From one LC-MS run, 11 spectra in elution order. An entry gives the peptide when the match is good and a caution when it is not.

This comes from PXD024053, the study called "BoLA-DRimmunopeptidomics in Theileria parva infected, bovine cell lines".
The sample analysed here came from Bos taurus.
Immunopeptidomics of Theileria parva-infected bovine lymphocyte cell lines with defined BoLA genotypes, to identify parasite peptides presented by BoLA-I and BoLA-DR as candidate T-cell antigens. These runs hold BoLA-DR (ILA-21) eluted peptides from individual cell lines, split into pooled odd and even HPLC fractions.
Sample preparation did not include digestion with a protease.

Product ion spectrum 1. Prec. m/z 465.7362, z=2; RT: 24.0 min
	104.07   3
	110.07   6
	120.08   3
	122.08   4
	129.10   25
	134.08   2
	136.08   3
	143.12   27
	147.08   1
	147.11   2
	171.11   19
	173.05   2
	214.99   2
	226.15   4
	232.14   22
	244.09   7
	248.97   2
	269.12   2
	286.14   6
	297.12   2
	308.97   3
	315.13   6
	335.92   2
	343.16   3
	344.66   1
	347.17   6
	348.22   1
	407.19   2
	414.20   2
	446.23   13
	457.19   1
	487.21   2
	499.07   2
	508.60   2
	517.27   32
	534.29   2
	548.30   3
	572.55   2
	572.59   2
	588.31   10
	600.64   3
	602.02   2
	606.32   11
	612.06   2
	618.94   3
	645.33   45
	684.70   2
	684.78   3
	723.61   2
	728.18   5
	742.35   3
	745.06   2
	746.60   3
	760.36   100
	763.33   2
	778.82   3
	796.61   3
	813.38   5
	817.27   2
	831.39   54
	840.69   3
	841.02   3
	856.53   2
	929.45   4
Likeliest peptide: unassigned

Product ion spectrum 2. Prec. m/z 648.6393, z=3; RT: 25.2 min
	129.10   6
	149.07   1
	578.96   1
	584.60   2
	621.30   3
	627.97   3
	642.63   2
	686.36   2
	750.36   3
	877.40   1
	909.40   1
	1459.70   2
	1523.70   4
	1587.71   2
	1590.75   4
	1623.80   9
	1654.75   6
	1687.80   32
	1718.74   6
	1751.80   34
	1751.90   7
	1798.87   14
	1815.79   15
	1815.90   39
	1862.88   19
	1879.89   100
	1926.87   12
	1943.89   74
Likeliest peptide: KPFLCPRCGRM(ox)FSDPSS [low, 60%]
Explained peaks:
1751.80	b15
1687.80	b15-64
1815.79	y16
1654.75	b14
1590.75	b14-64
686.36	b6

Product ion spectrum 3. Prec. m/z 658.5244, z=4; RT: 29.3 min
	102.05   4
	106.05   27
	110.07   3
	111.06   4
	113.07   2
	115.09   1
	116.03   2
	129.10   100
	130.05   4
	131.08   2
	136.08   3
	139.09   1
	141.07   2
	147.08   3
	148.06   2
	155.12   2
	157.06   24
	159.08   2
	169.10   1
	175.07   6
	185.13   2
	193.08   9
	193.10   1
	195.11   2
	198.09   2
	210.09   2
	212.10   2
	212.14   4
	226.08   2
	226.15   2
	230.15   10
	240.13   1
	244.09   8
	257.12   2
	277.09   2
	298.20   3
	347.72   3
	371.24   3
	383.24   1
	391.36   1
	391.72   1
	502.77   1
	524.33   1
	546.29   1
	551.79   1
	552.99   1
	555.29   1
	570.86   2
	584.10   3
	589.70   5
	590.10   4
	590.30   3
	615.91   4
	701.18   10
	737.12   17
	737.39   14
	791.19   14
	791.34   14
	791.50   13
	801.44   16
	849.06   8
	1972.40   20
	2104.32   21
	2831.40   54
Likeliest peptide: none found

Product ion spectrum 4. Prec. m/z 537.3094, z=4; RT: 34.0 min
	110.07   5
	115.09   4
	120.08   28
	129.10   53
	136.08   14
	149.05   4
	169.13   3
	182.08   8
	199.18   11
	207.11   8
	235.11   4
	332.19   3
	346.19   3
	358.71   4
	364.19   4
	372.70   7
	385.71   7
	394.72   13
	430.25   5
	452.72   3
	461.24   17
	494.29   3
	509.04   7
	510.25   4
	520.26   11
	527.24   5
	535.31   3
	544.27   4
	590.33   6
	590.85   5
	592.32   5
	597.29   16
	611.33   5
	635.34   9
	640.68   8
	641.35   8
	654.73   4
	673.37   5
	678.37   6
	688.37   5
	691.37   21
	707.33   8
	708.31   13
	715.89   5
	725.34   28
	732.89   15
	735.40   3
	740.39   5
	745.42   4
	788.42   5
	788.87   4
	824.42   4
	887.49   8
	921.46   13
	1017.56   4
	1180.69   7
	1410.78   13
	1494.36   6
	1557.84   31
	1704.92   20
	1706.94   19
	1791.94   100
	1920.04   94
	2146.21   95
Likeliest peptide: LLKSFFTEKRPISRTVHS [fairly high, 90%]
Mass error: +1.2 ppm
Explained peaks:
1791.94	y15
2146.21	precursor
1920.04	y16
1557.84	y13
120.08	imm F
1704.92	y14
1410.78	y12
199.18	a2
640.68	y16^3+
1180.69	y10
509.04	y17^4+
678.37	y17^3+
110.07	imm H
590.85	y10^2+
169.13	b3-18^2+
Likely also present: FSNKITPVQSKEAY, charge 3, m/z 537.95; its peaks: y1 182.08, b2 235.11, y4 510.25, b5 590.33, y5 597.29, b6 691.37, y6 725.34, b7 788.42, y7 824.42, b8 887.49, y8 921.46

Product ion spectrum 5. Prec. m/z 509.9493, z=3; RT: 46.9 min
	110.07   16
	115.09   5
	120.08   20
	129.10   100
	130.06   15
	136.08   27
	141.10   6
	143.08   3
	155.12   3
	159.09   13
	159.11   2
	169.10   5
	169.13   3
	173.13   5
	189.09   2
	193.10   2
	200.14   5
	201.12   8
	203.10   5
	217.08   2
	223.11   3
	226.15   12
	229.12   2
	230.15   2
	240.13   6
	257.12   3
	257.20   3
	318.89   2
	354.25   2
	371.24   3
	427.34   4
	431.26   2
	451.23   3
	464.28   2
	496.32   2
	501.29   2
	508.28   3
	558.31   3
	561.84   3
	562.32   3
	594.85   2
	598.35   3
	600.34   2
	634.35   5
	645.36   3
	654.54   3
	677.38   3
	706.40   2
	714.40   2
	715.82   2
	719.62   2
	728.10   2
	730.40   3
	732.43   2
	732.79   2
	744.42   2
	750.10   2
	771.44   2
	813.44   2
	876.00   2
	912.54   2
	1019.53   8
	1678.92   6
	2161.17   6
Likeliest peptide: no peptide assigned

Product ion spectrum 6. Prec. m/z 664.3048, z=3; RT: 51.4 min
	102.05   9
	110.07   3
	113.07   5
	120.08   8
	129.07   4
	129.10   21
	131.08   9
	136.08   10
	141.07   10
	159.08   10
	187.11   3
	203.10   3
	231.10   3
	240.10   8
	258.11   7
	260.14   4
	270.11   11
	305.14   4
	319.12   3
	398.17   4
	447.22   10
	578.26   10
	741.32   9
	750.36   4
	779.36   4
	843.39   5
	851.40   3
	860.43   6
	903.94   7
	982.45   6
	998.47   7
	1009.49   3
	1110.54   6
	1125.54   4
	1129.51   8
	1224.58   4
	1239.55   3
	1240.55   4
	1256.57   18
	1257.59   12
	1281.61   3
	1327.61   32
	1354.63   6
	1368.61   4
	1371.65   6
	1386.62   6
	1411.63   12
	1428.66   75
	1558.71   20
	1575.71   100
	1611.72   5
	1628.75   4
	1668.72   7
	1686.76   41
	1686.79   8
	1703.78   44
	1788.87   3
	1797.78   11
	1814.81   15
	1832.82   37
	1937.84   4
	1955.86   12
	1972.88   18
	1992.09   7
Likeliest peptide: unassigned

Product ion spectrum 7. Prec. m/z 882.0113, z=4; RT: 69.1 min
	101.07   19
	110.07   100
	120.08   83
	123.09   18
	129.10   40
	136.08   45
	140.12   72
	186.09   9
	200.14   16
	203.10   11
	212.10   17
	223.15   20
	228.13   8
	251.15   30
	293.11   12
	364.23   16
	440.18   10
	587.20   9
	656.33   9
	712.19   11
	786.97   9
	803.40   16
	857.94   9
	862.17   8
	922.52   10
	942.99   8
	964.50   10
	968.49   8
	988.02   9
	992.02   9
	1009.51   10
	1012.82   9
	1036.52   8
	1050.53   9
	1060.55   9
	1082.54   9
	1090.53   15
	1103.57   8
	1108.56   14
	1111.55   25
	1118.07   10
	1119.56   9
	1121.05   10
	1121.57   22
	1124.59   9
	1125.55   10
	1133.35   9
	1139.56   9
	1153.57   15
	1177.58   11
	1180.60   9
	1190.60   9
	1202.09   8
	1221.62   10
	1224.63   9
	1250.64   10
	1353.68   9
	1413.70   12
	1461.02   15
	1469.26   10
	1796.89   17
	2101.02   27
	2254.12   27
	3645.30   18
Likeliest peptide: no reliable match

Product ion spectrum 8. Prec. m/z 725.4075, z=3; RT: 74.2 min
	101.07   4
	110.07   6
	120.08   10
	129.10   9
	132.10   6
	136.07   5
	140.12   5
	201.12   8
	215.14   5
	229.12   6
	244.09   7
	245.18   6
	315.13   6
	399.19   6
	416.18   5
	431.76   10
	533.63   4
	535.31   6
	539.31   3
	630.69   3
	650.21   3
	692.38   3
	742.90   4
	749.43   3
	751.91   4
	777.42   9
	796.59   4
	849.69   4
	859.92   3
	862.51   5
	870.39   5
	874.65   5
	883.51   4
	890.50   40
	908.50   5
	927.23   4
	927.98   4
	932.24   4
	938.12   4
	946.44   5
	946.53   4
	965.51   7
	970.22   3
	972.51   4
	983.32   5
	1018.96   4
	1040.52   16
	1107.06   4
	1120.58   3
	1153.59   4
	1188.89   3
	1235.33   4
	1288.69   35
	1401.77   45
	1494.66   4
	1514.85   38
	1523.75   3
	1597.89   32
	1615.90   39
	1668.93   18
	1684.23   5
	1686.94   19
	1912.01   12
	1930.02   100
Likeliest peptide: SKRELYIPSVDLLTAQDLL [high, 98%]
Mass error: +0.6 ppm
Explained peaks:
1930.02	b17
1401.77	b12
890.50	b7
1615.90	b14
1514.85	b13
1288.69	b11
1597.89	b14-18
1686.94	b15
1668.93	b15-18
1912.01	b17-18
777.42	b6
201.12	internal DL-28
965.51	b17^2+
244.09	internal QD
399.19	internal PSVD
229.12	internal DL
315.13	internal AQD
132.10	y1
245.18	y2
416.18	internal TAQD
215.14	internal LT
136.07	imm Y
862.51	a7
101.07	imm Q
749.43	a6
692.38	b12-18^2+

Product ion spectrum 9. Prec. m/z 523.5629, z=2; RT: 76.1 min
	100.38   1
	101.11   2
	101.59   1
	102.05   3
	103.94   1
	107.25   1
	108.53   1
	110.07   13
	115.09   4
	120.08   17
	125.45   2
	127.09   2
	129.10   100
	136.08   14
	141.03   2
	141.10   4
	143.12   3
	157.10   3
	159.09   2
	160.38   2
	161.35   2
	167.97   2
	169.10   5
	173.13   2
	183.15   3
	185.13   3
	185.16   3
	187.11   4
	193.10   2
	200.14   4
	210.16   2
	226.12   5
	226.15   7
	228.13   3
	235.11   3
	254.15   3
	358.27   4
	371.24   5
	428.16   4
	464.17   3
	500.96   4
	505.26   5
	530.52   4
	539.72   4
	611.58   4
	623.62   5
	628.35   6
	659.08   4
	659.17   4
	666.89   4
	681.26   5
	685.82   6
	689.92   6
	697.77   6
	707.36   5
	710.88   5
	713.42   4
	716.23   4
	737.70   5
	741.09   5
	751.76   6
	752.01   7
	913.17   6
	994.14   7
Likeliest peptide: no confident match

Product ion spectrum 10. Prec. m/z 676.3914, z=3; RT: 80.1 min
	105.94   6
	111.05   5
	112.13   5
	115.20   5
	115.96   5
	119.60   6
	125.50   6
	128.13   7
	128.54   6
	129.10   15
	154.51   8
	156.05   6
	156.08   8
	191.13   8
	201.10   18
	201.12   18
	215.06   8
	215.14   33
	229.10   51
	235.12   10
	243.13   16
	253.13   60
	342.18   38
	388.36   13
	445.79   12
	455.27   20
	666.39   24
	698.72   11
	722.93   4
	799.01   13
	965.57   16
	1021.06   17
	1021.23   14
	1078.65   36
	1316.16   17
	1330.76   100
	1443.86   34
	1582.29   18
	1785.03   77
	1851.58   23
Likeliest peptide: LEPMIIPDLDLKAVLIPH [fairly high, 90%]
Mass error: -0.6 ppm
Explained peaks:
1330.76	y12
1785.03	y16
253.13	y2
229.10	internal PM
342.18	internal PMI
1443.86	y13
215.14	a2
455.27	internal PMII
201.10	internal PM-28
243.13	b2
445.79	y8^2+
235.12	y2-18
156.08	y1

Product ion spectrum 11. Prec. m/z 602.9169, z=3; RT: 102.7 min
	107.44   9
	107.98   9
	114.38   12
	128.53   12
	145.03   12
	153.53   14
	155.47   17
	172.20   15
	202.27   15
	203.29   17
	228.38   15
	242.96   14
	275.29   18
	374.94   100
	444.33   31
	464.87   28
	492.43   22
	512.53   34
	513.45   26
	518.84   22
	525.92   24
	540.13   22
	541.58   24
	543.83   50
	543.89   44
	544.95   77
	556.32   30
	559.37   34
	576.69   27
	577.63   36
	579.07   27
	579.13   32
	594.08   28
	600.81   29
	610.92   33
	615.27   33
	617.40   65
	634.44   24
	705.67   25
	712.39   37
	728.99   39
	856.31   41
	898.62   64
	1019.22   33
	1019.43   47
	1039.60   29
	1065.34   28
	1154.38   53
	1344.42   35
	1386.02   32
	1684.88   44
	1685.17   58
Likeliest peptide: WNNYM(ox)MDWKNQFN [very low, 15%] / WNNYMM(ox)DWKNQFN [very low, 10%] / FGADIQDDYEDENLY [very low, 5%]
Explained peaks (best match):
856.31	b6
615.27	y9^2+